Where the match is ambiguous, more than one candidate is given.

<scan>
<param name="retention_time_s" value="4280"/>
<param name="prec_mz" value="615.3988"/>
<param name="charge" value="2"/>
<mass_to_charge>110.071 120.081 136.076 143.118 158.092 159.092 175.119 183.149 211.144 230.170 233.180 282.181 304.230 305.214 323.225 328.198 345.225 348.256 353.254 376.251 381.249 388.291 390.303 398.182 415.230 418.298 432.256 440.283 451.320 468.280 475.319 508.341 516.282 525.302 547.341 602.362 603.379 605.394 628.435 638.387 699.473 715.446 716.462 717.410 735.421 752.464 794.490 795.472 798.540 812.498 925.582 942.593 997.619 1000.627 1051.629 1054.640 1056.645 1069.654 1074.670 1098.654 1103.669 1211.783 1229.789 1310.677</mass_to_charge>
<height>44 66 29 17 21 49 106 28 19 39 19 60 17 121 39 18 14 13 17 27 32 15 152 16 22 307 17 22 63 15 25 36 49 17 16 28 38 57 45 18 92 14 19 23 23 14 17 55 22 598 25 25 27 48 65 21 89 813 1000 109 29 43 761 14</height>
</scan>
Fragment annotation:
ion	m/z
p	1229.789
y8	812.498
b1	418.298
a1	390.303
whole tag	305.214
y1	175.119
b4	699.473
internal PIA	282.181
y8-NH3	795.472
b3	628.435
internal PIAV	381.249
y6	602.362
b7	942.593
y4-NH3	415.230
b5	798.540
y1-NH3	158.092
y3-NH3	328.198
internal PIAVSG	525.302
y8-H2O	794.490
y4	432.256
internal PIAVS	468.280
y3	345.225
y7	715.446
Possible sequences:
1. [+304.2071]-IPIAVSGIR (confidence 99%)
Mods: a TMTpro tag on the N-terminus | Formula: C50[13C]7H101N13[15N]2O14 | Precursor error: +0.2 ppm | Share of listed intensity explained: 45% | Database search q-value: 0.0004 | Order taken from the database: none

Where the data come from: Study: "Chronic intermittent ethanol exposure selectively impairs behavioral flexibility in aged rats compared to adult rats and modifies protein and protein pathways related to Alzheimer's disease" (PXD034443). Organism of origin: Rattus norvegicus. Experimental condition: material: hippocampus; time: young adult (8 weeks old at start); tmt mix: ethanol gavage and water gavage rats; fraction: 18. Protein cleavage by trypsin. Which instrument? Q Exactive HF.